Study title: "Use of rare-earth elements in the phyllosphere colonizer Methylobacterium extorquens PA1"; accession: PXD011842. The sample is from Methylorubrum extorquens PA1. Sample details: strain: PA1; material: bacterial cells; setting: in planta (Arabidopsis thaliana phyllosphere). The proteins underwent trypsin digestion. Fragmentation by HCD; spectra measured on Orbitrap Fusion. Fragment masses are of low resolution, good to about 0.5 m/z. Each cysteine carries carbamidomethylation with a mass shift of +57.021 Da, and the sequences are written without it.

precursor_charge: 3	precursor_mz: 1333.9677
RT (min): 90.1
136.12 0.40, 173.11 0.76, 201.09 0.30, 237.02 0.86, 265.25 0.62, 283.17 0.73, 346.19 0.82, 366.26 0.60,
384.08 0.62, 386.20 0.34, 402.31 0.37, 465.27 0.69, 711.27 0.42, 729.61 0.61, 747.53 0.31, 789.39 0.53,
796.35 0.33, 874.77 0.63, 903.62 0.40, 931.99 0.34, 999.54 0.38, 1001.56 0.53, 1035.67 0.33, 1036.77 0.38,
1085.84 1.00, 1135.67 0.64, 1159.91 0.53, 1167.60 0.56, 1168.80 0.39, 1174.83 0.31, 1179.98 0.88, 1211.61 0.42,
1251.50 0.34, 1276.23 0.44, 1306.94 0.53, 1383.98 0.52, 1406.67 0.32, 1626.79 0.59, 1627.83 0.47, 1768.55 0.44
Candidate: VTYTPGQPYVGATLSMYPAPGSHGGM[Oxidation]GNFIAWDNLQGK picked at isotope +1
How sure: tentative, 45%
Runners-up: VTYTPGQPYVGATLSMYPAPGSHGGM[Oxidation]GNFIAWDN[Deamidated]LQGK (doubtful, 5%)
Measured neutral mass: 3998.881 Da (M+1 peak)
Annotated peaks under the best match: y19++ at 1001.56; y20++ at 1036.77; y21++ at 1085.84; y24++ at 1276.23; y31++ at 1626.79; b2+ at 201.09; b4+ at 465.27; b7+ at 747.53; b19++ at 999.54; b3-H2O+ at 346.19; a2+ at 173.11; Imm-Y at 136.12